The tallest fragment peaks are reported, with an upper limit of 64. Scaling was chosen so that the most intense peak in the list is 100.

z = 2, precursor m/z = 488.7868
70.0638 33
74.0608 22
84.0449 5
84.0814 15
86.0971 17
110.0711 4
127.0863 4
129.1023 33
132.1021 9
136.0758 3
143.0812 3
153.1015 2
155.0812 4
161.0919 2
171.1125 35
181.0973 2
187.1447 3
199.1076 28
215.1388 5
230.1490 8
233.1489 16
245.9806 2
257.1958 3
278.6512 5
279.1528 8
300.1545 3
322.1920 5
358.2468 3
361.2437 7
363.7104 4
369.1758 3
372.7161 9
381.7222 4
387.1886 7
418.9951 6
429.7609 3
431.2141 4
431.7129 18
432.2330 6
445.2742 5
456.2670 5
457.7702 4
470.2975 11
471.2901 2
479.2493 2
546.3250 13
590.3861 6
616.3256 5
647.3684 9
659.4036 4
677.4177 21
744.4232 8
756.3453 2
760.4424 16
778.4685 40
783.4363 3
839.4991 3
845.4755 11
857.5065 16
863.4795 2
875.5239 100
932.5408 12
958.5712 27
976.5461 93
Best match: TPTSTKKTL
Match probability: 0.99
PTMs: none
Precursor mass error: -1.0 ppm
Bonds covered: 7 of 8
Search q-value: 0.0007
Protein: BMP-2-inducible protein kinase (BMP2K, Q9NSY1)
Residues: 1000-1008
Observed mass: 975.559 Da
Explained peaks: 132.1021 [y1] | 233.1489 [y2] | 361.2437 [y3] | 590.3861 [y5] | 677.4177 [y6] | 778.4685 [y7] | 875.5239 [y8] | 199.1076 [b2] | 300.1545 [b3] | 387.1886 [b4] | 616.3256 [b6] | 744.4232 [b7] | 372.7161 [b7²⁺] | 845.4755 [b8] | 215.1388 [y2-H2O] | 659.4036 [y6-H2O] | 857.5065 [y8-H2O] | 181.0973 [b2-H2O] | 369.1758 [b4-H2O] | 363.7104 [b7-H2O²⁺] | 74.0608 [a1] | 171.1125 [a2] | 230.1490 [internal TK] | 257.1958 [internal KK] | 358.2468 [internal TKK] | 445.2742 [internal STKK] | 70.0638 [imm. P] | 84.0814 [imm. K-NH3] | 86.0971 [imm. L/I]

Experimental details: The specimen is from Homo sapiens. Experimental condition: extract: MHC class I immunoprecipitated peptides. Digestion: none; peptides measured without protease treatment. Instrument used: orbitrap.